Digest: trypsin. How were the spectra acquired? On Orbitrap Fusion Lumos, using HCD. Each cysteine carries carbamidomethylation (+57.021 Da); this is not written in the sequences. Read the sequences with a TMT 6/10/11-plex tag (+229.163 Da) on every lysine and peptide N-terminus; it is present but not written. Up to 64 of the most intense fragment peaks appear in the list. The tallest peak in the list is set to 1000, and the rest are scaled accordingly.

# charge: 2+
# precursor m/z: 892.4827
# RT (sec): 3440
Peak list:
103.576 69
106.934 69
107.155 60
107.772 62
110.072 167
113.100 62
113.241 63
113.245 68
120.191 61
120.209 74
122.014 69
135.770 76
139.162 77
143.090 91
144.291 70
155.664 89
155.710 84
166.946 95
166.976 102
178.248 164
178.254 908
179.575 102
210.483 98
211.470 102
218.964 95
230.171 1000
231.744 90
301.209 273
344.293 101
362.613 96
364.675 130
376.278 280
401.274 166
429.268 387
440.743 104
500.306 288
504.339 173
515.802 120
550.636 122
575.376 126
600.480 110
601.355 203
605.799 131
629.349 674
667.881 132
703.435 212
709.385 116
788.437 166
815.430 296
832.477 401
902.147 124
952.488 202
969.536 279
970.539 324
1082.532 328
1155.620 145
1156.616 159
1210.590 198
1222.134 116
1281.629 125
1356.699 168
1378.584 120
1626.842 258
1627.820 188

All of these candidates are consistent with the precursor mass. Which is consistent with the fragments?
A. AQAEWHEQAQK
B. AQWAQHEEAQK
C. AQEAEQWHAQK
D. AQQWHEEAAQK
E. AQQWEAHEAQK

Candidate A, AQAEWHEQAQK. Matched b and y ions stand at 13 for A, 5 for B, 7 for C, 6 for D and 5 for E.

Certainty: confident
Peaks accounted for:
cleaved tag: 230.171
b4: 629.349
y5: 832.477
b2: 429.268
y6 isotope: 970.539
b5: 815.430
b3: 500.306
y1: 376.278
y6: 969.536
b1: 301.209
y4: 703.435
a4: 601.355
b6: 952.488
y2: 504.339
H immonium: 110.072
a2: 401.274
y7 isotope: 1156.616
y7: 1155.620
y3: 575.376